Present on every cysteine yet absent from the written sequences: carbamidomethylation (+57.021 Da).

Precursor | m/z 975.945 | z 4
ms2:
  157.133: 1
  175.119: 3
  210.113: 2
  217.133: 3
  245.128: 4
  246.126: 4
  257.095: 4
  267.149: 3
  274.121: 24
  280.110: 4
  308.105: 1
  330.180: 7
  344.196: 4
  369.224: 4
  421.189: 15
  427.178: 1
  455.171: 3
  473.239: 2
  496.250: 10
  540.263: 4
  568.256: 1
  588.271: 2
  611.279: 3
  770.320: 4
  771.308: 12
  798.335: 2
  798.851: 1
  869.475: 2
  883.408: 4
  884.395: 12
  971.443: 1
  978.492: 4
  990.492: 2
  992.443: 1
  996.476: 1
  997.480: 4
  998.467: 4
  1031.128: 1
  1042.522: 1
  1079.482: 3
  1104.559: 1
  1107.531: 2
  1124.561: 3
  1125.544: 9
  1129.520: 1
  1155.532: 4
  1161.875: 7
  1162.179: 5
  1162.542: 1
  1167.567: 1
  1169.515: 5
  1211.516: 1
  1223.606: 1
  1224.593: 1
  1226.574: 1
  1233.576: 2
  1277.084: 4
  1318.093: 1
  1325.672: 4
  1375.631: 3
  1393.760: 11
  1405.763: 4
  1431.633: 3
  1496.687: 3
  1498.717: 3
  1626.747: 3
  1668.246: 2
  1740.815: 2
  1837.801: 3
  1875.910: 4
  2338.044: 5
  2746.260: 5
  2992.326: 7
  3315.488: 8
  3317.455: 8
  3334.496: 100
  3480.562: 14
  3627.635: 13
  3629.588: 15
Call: LCFFPFVENGHSESSGQTHLEGDTVQIICN(deam)TGYR (confidence 0.98)
Chemical formula: C169H250N46O57S2 | Backbone bonds with an ion: 17 of 33 | Measured neutral mass: 3899.751 Da | Order not fixed by the main ion series: L1-C2, F6-H11, E13-L20, E21-D23, G32-Y33
Identified fragments:
| m/z | ion |
|---|---|
| 175.12 | y1 |
| 246.13 | a2 |
| 274.12 | b2 |
| 344.20 | int PFV |
| 421.19 | b3 |
| 455.17 | int CFF |
| 473.24 | int PFVE |
| 496.25 | y4 |
| 540.26 | a4 |
| 568.26 | b4 |
| 611.28 | y5 |
| 771.31 | y6 |
| 884.40 | y7 |
| 971.44 | prec-H2O++++ |
| 997.48 | y8 |
| 1079.48 | y29+++ |
| 1107.53 | y9-H2O |
| 1125.54 | y9 |
| 1129.52 | b20-NH3++ |
| 1169.52 | b31+++ |
| 1224.59 | y10 |
| 1233.58 | y22++ |
| 1277.08 | y23++ |
| 1325.67 | y11 |
| 1626.75 | y14 |
| 1740.82 | y31++ |
| 3315.49 | y30-H2O |
| 3480.56 | y31 |
| 3627.64 | y32 |

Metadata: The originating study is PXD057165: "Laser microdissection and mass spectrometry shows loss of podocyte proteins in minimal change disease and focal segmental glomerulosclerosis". The sample was obtained from Homo sapiens. The sample: material: kidney glomeruli (laser-microdissected, FFPE biopsy); clinical group: membranous nephropathy. Proteins were proteolysed with trypsin. Instrument | Q Exactive.